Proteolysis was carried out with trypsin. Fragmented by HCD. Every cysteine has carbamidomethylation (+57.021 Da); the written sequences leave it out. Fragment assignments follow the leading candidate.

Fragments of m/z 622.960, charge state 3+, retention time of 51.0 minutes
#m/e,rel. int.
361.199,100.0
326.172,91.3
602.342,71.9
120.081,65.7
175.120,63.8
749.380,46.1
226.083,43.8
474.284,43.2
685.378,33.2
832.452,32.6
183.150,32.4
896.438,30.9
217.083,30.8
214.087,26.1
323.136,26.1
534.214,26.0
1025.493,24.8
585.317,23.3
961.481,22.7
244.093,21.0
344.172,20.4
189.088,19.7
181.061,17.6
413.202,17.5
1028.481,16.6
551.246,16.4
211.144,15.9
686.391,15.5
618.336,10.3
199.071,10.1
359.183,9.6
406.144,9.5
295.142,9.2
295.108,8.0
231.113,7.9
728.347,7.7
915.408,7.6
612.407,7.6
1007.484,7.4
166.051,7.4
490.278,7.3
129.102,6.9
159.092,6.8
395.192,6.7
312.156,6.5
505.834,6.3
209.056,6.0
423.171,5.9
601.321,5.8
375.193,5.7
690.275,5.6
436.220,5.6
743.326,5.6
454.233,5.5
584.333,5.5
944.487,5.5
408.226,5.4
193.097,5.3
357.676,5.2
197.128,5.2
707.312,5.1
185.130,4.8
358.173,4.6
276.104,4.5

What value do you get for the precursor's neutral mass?
1865.858 Da, the result of (m/z minus 1.00728) times 3.

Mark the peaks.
[(175.120, "y1 +R"), (361.199, "y2 +W"), (474.284, "y3 +I"), (602.342, "y4 +Q"), (749.380, "y5 +M(ox)"), (375.193, "y5^2+"), (896.438, "y6 +F"), (1025.493, "y7 +E"), (244.093, "b2 +EN"), (454.233, "b4 +PL"), (743.326, "b7 +DSS"), (344.172, "y2-NH3"), (584.333, "y4-H2O"), (585.317, "y4-NH3"), (685.378, "y5-CH4SO"), (832.452, "y6-CH4SO"), (1007.484, "y7-H2O"), (226.083, "b2-H2O"), (323.136, "b3-H2O"), (436.220, "b4-H2O"), (551.246, "b5-H2O"), (183.150, "int PL-CO"), (211.144, "int PL"), (276.104, "int M(ox)Q"), (326.172, "int PLD"), (413.202, "int PLDS"), (423.171, "int FM(ox)Q"), (120.081, "imm(F)"), (159.092, "imm(W)")]

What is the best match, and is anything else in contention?
ENPLDSSVEFM(ox)QIWR, probability 0.99

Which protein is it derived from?
Secretagogin (SCGN, O76038), residues 101 to 115.